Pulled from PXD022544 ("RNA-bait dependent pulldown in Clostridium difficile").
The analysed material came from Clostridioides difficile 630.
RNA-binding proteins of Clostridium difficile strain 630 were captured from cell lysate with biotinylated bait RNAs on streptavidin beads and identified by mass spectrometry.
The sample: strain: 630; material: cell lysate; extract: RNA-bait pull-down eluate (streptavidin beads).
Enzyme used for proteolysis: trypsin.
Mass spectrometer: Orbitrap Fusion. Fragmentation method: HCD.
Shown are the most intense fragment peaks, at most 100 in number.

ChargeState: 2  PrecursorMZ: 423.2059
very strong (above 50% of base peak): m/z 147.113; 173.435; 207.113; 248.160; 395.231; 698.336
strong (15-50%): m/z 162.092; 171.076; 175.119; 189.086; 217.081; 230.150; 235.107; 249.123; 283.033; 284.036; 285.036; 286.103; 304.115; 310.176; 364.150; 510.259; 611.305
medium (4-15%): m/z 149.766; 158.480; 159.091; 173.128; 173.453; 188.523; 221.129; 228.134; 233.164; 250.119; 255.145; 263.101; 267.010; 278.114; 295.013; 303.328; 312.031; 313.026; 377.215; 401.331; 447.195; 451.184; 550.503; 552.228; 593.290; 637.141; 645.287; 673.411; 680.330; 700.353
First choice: FSTDFTK
Certainty: 0.99
Elemental formula: C39H56N8O13; Monoisotopic mass: 844.3967 Da; Precursor error: +0.7 ppm; Intensity explained: 63%; Protein match: ABC-type transport system, ATP-binding protein (CD630_14050, Q18BS1); Residues: 597-603; Measured neutral mass: 844.397 Da
Marked peaks: 147.11 [y1], 248.16 [y2], 395.23 [y3], 510.26 [y4], 611.31 [y5], 698.34 [y6], 235.11 [b2], 451.18 [b4], 230.15 [y2-H2O], 377.22 [y3-H2O], 593.29 [y5-H2O], 680.33 [y6-H2O], 207.11 [a2], 171.08 [internal ST-H2O], 189.09 [internal ST], 217.08 [internal TD], 221.13 [internal FT-CO], 249.12 [internal FT], 263.10 [internal DF], 286.10 [internal STD-H2O], 304.12 [internal STD], 364.15 [internal TDF]